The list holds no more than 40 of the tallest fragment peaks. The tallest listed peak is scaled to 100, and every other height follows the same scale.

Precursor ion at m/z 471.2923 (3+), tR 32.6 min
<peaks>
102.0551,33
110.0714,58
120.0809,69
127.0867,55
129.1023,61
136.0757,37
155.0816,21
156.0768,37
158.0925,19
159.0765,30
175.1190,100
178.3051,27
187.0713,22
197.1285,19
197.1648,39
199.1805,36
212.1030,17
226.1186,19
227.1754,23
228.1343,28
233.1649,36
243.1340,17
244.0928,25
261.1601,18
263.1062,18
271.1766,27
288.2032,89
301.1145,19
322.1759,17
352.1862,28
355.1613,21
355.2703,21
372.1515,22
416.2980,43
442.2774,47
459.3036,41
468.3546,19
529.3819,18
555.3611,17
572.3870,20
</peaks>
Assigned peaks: y1 +R (175.1190) | y2 +L (288.2032) | y3 +K[+43.0058] (459.3036) | y4 +L (572.3870) | b3 +KIL (355.2703) | b4 +L (468.3546) | y1-NH3 (158.0925) | y2-NH3 (271.1766) | y3-NH3 (442.2774) | y4-NH3 (555.3611) | E immonium (102.0551)
Best hit: KILLEENLK[+43.0058]LR
Est. probability: 0.90
Mods: carbamylation on K9 | Theoretical neutral mass: 1410.8558 Da | Error: -0.6 ppm | Explained intensity: 33% | Cleavages seen: 6 of 10 | Measured neutral mass: 1410.855 Da | Residues the ladder does not order: K1-L3, E5-N7

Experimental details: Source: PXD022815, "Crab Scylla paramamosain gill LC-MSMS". Biological source: Scylla paramamosain. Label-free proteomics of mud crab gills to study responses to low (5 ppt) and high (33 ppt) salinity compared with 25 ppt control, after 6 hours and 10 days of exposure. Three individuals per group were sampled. The digest was prepared with trypsin. Data were collected with HCD fragmentation on Orbitrap Fusion Lumos.